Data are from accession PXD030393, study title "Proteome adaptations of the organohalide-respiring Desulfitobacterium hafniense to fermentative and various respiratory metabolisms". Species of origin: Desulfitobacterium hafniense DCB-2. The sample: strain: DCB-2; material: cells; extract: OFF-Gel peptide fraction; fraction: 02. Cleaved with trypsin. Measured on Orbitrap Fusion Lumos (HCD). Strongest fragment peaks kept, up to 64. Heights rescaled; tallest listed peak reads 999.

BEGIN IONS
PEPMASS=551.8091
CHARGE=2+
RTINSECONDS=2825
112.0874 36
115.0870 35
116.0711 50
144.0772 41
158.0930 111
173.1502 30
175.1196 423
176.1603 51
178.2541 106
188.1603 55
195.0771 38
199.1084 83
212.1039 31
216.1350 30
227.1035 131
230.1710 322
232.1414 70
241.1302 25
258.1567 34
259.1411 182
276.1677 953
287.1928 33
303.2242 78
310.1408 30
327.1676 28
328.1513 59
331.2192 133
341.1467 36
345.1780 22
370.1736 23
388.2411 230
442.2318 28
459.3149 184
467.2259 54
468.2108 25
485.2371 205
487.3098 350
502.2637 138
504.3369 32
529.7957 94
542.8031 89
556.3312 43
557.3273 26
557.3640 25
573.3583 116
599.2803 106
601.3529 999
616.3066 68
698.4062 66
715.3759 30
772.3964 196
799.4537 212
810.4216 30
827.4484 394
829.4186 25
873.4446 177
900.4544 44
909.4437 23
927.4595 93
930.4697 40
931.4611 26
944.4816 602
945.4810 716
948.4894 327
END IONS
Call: [+229.1629]-TGVNPETR
Estimated probability: 99%
Mods: a TMT 6/10/11-plex tag on the N-terminus | Elemental formula: C43[13C]4H80N13[15N]O16 | Monoisotopic mass: 1101.5981 Da | Mass error: +5.0 ppm | Backbone bonds with an ion: 7 of 7 | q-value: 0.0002 | From protein: Small ribosomal subunit protein uS13 (rpsM, B8G1Z1) | Organism: Desulfitobacterium hafniense | Order not fixed by the main ion series: none
Ion assignments: 175.1196 is y1 | 276.1677 is y2 | 502.2637 is y4 | 616.3066 is y5 | 715.3759 is y6 | 772.3964 is y7 | 331.2192 is b1 | 388.2411 is b2 | 487.3098 is b3 | 601.3529 is b4 | 698.4062 is b5 | 827.4484 is b6 | 158.0930 is y1-NH3 | 258.1567 is y2-H2O | 259.1411 is y2-NH3 | 485.2371 is y4-NH3 | 599.2803 is y5-NH3 | 810.4216 is b6-NH3 | 303.2242 is a1 | 459.3149 is a3 | 573.3583 is a4 | 799.4537 is a6 | 542.8031 is parent-H2O²⁺ | 199.1084 is internal PE-CO | 212.1039 is internal NP | 227.1035 is internal PE | 310.1408 is internal PET-H2O | 328.1513 is internal PET | 341.1467 is internal NPE | 112.0874 is immonium R-NH3 | 230.1710 is tag ion